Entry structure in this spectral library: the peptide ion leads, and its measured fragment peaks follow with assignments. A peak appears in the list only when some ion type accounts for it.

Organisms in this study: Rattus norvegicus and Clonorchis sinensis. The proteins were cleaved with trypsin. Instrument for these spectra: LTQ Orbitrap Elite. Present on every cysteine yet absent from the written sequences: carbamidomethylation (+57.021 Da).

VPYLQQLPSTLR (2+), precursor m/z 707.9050
233.1272: 100 "PY-CO internal"
261.1219: 81 "PY internal"
573.3318: 64 "y5+"
197.1273: 62 "b2+"
942.5321: 56 "y8+"
136.0749: 53 "Imm-Y"
1055.6123: 50 "y9+"
814.4747: 36 "y7+"
169.1324: 36 "a2+"
175.1178: 33 "y1+"
1218.6780: 32 "y10+"
556.3062: 27 "y5-NH3+"
686.4153: 26 "y6+"
374.2058: 19 "PYL internal"
257.1229: 19 "QQ internal"
242.1483: 19 "LQ internal"
360.1897: 17 "b3+"
925.5110: 16 "y8-NH3+"
370.2077: 15 "LQQ internal"
249.1580: 14 "YL-CO internal"
268.1270: 12 "PST-H2O internal"
797.4399: 11 "y7-NH3+"
286.1395: 10 "PST internal"
924.5233: 8 "y8-H2O+"
405.2134: 8 "YLQ internal"
101.0710: 7 "Imm-Q"
502.2644: 7 "PYLQ internal"
277.1548: 7 "YL internal"
288.2043: 7 "y2+"
669.3937: 6 "y6-NH3+"
271.1764: 6 "y2-NH3+"
399.2228: 6 "y7-NH3++"
630.3184: 6 "PYLQQ internal"
1315.7201: 6 "y11+"
158.0918: 6 "y1-NH3+"
476.2816: 6 "y4+"
796.4574: 6 "y7-H2O+"
215.1394: 5 "TL internal"
1038.5869: 5 "y9-NH3+"
555.3256: 5 "y5-H2O+"
214.1555: 4 "LQ-CO internal"
372.2259: 4 "y3-NH3+"
473.2754: 4 "b4+"
Conf.: firm, 99%